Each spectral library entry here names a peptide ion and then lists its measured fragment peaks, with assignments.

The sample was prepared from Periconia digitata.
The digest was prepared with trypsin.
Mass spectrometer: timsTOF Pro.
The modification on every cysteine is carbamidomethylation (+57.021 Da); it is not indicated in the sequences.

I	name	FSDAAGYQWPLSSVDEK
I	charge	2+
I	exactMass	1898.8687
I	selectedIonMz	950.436
Mass	RelativeIntensity	annotation
421.171	1	b4
490.244	2	y4
492.204	5	b5
549.220	3	b6
577.279	2	y5
664.305	4	y6
684.296	1	a7
694.285	3	b7-H2O
712.290	9	b7
775.881	2	y14²⁺
779.383	1
840.346	8	b8
874.449	20	y8
941.442	2	parent-H2O²⁺
1009.431	2
1026.423	11	b9
1060.529	13	y9
1170.577	1	y10-H2O
1188.576	4	y10
1236.558	3	b11
1352.652	2
1408.668	5	y12
1881.876	4
1899.865	100	parent
END
Match confidence: very high

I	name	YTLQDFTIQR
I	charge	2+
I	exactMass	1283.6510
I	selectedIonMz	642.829
Mass	RelativeIntensity	annotation
242.146	6
247.105	7	b2-H2O
256.122	6
272.156	10
288.215	7
308.171	7
338.796	9
360.193	12	b3-H2O
372.258	9
407.188	6
415.255	13
446.220	12
495.697	10
497.310	11
503.273	6
511.753	8
519.294	19
541.207	11
566.789	8
576.619	7
579.369	6
581.391	8
586.718	7
590.308	6
592.303	11
595.232	7
602.293	8
605.712	9
608.215	10
613.761	6
620.291	23
626.808	15
635.808	8
637.297	6
653.330	8
653.589	6
664.377	21	y5
672.283	7
723.427	6
735.444	11
745.408	6
746.347	8
761.387	6	y6-H2O
779.399	53	y6
802.389	12
826.207	7
841.488	45
879.952	6
882.427	28
892.431	8
907.454	19	y7
912.493	8
941.451	9
983.483	25
988.501	7
1017.303	8
1020.548	28	y8
1033.600	9
1060.581	7
1079.645	11
1086.537	14
1121.609	18	y9
1267.627	26
1285.642	100
END
Match confidence: very high